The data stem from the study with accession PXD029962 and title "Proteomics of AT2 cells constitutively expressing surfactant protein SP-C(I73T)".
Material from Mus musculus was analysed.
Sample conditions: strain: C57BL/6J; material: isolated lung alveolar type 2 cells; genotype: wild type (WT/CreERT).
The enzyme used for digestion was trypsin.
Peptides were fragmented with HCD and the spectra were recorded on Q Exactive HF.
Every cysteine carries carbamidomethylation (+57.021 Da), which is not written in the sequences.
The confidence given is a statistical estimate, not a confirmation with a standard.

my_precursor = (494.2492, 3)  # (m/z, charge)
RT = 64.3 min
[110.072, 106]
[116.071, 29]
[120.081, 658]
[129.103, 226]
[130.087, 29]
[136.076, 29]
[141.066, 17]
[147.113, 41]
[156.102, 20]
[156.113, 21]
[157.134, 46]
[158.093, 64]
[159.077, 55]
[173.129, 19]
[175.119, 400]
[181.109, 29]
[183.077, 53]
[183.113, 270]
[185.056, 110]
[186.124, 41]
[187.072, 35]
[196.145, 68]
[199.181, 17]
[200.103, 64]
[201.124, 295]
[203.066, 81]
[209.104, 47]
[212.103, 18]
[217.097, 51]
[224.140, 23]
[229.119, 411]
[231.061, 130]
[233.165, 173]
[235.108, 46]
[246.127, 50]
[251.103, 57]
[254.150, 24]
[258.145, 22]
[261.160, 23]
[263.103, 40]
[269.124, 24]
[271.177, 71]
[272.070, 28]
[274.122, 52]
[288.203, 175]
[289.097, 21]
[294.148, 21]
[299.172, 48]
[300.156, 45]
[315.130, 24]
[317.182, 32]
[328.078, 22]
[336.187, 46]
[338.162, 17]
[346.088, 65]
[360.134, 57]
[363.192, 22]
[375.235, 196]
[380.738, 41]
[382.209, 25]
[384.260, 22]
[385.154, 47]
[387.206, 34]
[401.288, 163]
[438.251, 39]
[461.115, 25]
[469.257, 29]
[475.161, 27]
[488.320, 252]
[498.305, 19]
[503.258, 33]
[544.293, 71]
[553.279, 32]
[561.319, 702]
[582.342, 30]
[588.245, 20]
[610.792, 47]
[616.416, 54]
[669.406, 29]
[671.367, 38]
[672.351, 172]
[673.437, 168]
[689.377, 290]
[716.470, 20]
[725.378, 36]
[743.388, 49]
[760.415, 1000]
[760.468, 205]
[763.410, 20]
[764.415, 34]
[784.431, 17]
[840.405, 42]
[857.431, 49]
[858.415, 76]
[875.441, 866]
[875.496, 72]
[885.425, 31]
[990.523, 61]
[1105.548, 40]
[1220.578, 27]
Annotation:
- y1+ +R, 175.119
- y2+ +L, 288.203
- y3+ +S, 375.235
- y4+ +I, 488.320
- y5+ +K, 616.416
- y6+ +G, 673.437
- y7+ +S, 760.468
- y7++, 380.738
- y8+ +D, 875.496
- y8++, 438.251
- y9+ +D, 990.523
- y10+ +D, 1105.548
- y10++, 553.279
- y11+ +D, 1220.578
- y11++, 610.792
- b2+ +LF, 261.160
- y1-NH3+, 158.093
- y2-NH3+, 271.177
- a2+, 233.165
- internal DDD, 346.088
- internal DDDD, 461.115
- Imm-F, 120.081
Candidate: LFDDDDSGKISLR
Certainty: 99%
PTMs: none; Elemental formula: C63H101N17O24; Calculated monoisotopic mass: 1479.7205 Da; Intensity explained: 29%; Cleavages seen: 11 of 12; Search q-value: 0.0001; Protein match: Centrin-3 (Cetn3, O35648); Protein positions: 109-121; Order not fixed by the main ion series: L1-F2
Likely also present: LDAQCLLR, 2+, precursor 494.77. Ions: b2+ 229.119, b3+ 300.156, y3+ 401.288, y4+ 561.319, b5+ 588.245, y5+ 689.377, y6+ 760.415, y7+ 875.441